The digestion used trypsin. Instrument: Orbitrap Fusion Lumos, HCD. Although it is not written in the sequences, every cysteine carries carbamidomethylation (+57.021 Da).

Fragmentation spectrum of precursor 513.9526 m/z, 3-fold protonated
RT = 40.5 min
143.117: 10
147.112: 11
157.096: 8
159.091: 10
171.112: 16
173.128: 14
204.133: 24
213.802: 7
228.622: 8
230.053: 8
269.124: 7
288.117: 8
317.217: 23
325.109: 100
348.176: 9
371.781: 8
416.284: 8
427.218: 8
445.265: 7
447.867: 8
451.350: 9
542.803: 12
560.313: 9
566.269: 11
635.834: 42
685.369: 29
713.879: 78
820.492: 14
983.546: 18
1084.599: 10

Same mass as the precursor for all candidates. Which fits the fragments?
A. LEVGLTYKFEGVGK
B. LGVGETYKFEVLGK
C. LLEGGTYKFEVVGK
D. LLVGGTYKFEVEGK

LGVGETYKFEVLGK (B). Ion types: b and y; matched: 3 for A, 12 for B, 3 for C and 3 for D.

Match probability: 99%
Matched peaks: y1+ at 147.11, y2+ at 204.13, y3+ at 317.22, y4+ at 416.28, y7+ at 820.49, y8+ at 983.55, y9+ at 1084.60, y9++ at 542.80, y11++ at 635.83, y12++ at 685.37, y13++ at 713.88, b2+ at 171.11, a2+ at 143.12, int GV at 157.10, int GET at 288.12